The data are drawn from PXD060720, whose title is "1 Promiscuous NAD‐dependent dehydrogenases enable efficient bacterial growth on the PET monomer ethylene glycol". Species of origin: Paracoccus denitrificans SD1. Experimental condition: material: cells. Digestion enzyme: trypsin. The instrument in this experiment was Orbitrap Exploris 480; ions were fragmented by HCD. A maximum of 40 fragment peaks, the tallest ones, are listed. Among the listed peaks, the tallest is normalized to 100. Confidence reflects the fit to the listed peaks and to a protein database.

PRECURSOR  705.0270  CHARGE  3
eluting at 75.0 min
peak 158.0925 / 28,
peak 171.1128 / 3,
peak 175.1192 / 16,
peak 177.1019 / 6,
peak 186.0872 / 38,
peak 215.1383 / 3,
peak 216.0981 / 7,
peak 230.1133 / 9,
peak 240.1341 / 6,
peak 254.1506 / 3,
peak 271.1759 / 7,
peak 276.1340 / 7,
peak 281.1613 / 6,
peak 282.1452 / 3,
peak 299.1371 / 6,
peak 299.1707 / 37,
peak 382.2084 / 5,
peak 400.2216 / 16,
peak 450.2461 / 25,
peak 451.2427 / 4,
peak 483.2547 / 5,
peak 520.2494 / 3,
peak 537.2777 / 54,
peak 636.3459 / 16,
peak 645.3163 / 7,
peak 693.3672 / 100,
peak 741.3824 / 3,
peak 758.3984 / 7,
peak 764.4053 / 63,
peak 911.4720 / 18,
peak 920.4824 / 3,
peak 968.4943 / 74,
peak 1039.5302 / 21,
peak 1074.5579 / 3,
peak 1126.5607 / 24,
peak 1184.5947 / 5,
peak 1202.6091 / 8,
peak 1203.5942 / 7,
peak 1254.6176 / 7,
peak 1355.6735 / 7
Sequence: NALTTSGLTQSAGFAGVSGAFR (confidence 99%)
Calculated monoisotopic mass: 2112.0600 Da
Precursor mass error: -0.4 ppm
Intensity explained: 94%
Bond coverage: 16 of 21
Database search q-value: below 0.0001
From protein: Amino acid/amide ABC transporter substrate-binding protein, HAAT family (Pden_3957, A1B929)
Protein positions: 343-364
Species: Paracoccus denitrificans
Precursor neutral mass: 2112.059 Da
Residues the ladder does not order: N1-A2, T5-G7, G19-F21
Fragment matches: {"158.0925": "a2", "171.1128": "internal GL", "175.1192": "y1", "186.0872": "b2", "215.1383": "internal LT", "216.0981": "internal QS", "230.1133": "internal TQ", "271.1759": "a3", "276.1340": "internal AGF", "281.1613": "b3-H2O", "282.1452": "b3-NH3", "299.1707": "b3", "382.2084": "b4-H2O", "400.2216": "b4", "450.2461": "y4", "483.2547": "b5-H2O", "520.2494": "y5-NH3", "537.2777": "y5", "636.3459": "y6", "645.3163": "b7", "693.3672": "y7", "741.3824": "b8-NH3", "758.3984": "b8", "764.4053": "y8", "911.4720": "y9", "968.4943": "y10", "1039.5302": "y11", "1126.5607": "y12", "1184.5947": "b13-H2O", "1202.6091": "b13", "1254.6176": "y13", "1355.6735": "y14"}